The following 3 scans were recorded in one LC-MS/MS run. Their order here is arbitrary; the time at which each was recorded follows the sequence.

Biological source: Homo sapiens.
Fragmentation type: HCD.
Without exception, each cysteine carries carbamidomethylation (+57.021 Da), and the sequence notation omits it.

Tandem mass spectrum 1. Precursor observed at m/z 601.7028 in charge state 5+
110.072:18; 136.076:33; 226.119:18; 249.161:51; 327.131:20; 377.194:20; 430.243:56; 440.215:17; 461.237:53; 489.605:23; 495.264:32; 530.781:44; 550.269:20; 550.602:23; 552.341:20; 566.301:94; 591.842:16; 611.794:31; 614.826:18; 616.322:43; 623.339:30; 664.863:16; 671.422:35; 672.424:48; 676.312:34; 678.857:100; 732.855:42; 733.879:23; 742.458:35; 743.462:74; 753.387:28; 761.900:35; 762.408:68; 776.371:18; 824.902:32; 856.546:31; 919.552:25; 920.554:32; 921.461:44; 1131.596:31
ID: LLDRPEGAHAAPQPSLEWDPAHWPTGR
Reliability: 99%
Fragment annotation: 430.24 y4, 616.32 y5, 753.39 y6, 377.19 y6^2+, 461.24 y8^2+, 611.79 y10^2+, 676.31 y11^2+, 732.86 y12^2+, 776.37 y13^2+, 824.90 y14^2+, 550.27 y14^3+, 495.26 b9^2+, 530.78 b10^2+, 1131.60 b11, 566.30 b11^2+, 614.83 b12^2+, 678.86 b13^2+, 761.90 b15-H2O^2+, 226.12 internal PQ, 110.07 imm(H), 550.60 y14^3+ isotope
tR = 40.8 min

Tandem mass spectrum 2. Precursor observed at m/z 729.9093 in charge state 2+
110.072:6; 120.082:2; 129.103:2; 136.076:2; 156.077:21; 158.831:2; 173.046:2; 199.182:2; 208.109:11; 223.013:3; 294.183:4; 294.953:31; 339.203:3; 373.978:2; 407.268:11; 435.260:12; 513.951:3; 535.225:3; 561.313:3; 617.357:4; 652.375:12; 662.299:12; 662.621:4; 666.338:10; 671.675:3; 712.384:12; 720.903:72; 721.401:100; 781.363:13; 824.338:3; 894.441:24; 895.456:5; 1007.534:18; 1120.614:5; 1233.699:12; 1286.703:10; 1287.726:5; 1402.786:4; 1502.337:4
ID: QPLLLLDRPEGAH
Reliability: 99%
Fragment annotation: 156.08 y1, 666.34 y6, 781.36 y7, 894.44 y8, 1007.53 y9, 1120.61 y10, 1233.70 y11, 617.36 y11^2+, 339.20 b3, 652.38 b12^2+, 208.11 b2-H2O, 435.26 b4-NH3, 1286.70 b12-NH3, 720.90 prec-H2O^2+, 721.40 prec-NH3^2+, 110.07 imm(H)
tR = 36.7 min

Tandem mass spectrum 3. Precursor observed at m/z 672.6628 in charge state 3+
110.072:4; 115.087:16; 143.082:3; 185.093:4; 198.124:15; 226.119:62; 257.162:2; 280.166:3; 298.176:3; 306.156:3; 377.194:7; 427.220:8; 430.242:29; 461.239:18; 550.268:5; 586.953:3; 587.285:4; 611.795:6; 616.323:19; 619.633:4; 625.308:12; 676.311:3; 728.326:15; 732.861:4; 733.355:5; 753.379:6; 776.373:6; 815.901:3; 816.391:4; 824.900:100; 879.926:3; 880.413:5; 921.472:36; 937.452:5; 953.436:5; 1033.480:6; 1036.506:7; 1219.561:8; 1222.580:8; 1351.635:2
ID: AAPQPSLEWDPAHWPTGR
Reliability: 99%
Fragment annotation: 430.24 y4, 616.32 y5, 753.38 y6, 377.19 y6^2+, 921.47 y8, 461.24 y8^2+, 1036.51 y9, 1222.58 y10, 611.80 y10^2+, 1351.64 y11, 676.31 y11^2+, 732.86 y12^2+, 776.37 y13^2+, 824.90 y14^2+, 937.45 y16^2+, 625.31 y16^3+, 143.08 b2, 815.90 y14-H2O^2+, 816.39 y14-NH3^2+, 879.93 y15-H2O^2+, 880.41 y15-NH3^2+, 115.09 a2, 185.09 internal PS, 198.12 internal PQ-CO, 226.12 internal PQ, 280.17 internal PSL-H2O, 298.18 internal PSL, 306.16 internal PAH, 427.22 internal PSLE, 728.33 internal PSLEWD, 110.07 imm(H)
tR = 42.4 min